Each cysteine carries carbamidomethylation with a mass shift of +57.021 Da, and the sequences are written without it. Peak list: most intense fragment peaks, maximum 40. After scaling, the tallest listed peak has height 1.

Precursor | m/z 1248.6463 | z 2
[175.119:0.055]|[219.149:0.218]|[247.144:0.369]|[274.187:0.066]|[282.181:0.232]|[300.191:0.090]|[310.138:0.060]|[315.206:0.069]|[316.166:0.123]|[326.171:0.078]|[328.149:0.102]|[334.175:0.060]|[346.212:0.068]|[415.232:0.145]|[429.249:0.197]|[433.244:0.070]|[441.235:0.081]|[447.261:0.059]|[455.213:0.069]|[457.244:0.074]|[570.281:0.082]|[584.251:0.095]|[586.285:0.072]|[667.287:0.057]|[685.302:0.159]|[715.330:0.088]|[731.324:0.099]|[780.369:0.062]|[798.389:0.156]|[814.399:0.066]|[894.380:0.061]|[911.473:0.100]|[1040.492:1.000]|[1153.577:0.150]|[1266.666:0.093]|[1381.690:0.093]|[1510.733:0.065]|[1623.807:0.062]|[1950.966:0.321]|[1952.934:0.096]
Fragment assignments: 219.149 a2 | 247.144 b2 | 282.181 VSL-H2O internal | 300.191 VSL internal | 310.138 PTE-H2O internal | 316.166 FVS-H2O internal | 326.171 PEV internal | 328.149 PTE internal | 334.175 FVS internal | 346.212 b3 | 415.232 b4-H2O | 433.244 b4 | 441.235 LPTE internal | 447.261 FVSL internal | 455.213 PEVE internal | 457.244 y3 | 570.281 PTELE internal | 586.285 y4 | 685.302 PTELED internal | 715.330 y5 | 731.324 PEVEEF internal | 814.399 y6 | 1040.492 y8 | 1153.577 y9 | 1266.666 y10 | 1381.690 y11 | 1510.733 y12 | 1623.807 y13 | 1950.966 y16
Rank 1: VFVSLPTELEDLIPEVEEFYK, 99%
Mods: none
Molecular formula: C118H178N22O37
Calculated mass: 2495.2723 Da
Mass error: +2.3 ppm
Explained intensity: 81%
Bond coverage: 14 of 20
From protein: Cullin-5 (CUL5, Q93034)
Location: 543-563
Protein's organism: Homo sapiens
Precursor neutral mass: 2495.278 Da
Residues whose order the peaks leave open: V1-F2, P6-E8, P14-E15, F19-K21

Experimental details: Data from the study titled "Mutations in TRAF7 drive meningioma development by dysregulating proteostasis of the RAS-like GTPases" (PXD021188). Sampled organism(s): Homo sapiens. The study asks how loss of the E3 ubiquitin ligase TRAF7, mutated in meningioma, rewires the proteome of primary meningeal cells. These shotgun proteome runs likely compare TRAF7 knockdown (shTRAF7) with GFP control knockdown (shGFP), in triplicate. Sample details: material: primary meningeal cells; extract: tryptic digest, total proteome. The protease here was trypsin. For these measurements the instrument was Q Exactive HF.